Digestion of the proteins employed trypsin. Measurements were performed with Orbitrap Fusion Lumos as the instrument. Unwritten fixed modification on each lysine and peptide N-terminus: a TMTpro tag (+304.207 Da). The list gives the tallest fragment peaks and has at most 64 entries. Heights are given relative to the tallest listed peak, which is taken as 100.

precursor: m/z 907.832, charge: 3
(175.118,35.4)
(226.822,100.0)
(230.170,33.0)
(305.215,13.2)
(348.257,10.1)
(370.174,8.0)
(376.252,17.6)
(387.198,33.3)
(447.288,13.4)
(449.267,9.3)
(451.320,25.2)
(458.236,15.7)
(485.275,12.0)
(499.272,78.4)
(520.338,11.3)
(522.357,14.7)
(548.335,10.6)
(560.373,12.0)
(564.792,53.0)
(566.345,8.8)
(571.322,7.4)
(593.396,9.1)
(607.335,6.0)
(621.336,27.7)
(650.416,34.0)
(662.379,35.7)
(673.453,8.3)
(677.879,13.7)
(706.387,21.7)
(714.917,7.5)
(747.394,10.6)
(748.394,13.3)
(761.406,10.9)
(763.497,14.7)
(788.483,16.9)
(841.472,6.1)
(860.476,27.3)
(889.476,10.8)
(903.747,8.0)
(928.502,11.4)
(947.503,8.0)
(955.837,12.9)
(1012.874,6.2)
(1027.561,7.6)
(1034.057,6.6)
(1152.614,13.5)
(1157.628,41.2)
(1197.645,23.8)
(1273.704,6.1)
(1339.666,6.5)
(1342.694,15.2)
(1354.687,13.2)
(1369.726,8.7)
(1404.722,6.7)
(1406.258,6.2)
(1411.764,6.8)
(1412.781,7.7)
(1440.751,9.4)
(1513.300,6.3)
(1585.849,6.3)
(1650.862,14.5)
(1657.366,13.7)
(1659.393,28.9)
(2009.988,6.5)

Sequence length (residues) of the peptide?
Residue count: 19.

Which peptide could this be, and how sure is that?
1) QAEQVHMLLGLPTASFQDK	0.98

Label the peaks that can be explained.
451.320 y1 | 566.345 y2 | 841.472 y4 | 928.502 y5 | 1197.645 y8 | 761.406 b4 | 860.476 b5 | 499.272 b6^2 | 564.792 b7^2 | 621.336 b8^2 | 677.879 b9^2 | 1411.764 b10 | 706.387 b10^2 | 548.335 y2-H2O | 305.215 intact tag

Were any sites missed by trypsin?
Zero missed sites.

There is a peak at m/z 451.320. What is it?
The signal at m/z 451.320 is annotated y1: the last residue (K), charge 1+.